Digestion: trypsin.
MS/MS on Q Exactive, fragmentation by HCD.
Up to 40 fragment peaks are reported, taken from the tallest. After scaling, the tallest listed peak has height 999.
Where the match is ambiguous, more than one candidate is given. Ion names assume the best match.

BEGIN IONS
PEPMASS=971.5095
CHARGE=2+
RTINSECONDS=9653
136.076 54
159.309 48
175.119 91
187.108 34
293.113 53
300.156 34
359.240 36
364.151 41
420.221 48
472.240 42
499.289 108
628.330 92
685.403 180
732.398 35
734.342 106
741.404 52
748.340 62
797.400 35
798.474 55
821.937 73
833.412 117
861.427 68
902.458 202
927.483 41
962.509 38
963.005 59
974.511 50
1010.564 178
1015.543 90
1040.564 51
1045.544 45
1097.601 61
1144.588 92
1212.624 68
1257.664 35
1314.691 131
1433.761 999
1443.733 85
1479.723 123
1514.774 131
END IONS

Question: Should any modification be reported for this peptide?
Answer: No modification to report.

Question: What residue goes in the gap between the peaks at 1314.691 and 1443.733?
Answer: The step is 129.042; glutamate (E) has residue mass 129.043 and matches it.

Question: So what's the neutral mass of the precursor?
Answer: The neutral mass is 1941.004 Da, from (m/z − 1.00728) × 2.

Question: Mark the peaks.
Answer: 175.119 is y1 +R, 359.240 is y3 +AL, 902.458 is y8, 1015.543 is y9 +L, 1144.588 is y10 +E, 1257.664 is y11 +L, 1314.691 is y12 +G, 1443.733 is y13 +E, 1514.774 is y14 +A, 821.937 is y15^2 +K, 300.156 is b3 +DAL, 499.289 is b5 +KA, 628.330 is b6 +E, 927.483 is b9 +GLE, 1040.564 is b10 +L, 962.509 is precursor-H2O^2, 963.005 is precursor-NH3^2

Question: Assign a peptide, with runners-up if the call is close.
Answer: DALKAEGLELPTETDALR
P(correct): 99%
Lower-ranked matches: none in contention

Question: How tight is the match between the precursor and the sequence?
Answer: Error in ppm: -0.5 (calculated m/z 971.5100).

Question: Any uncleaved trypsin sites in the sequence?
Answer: The enzyme failed to cut after K4, giving a count of 1.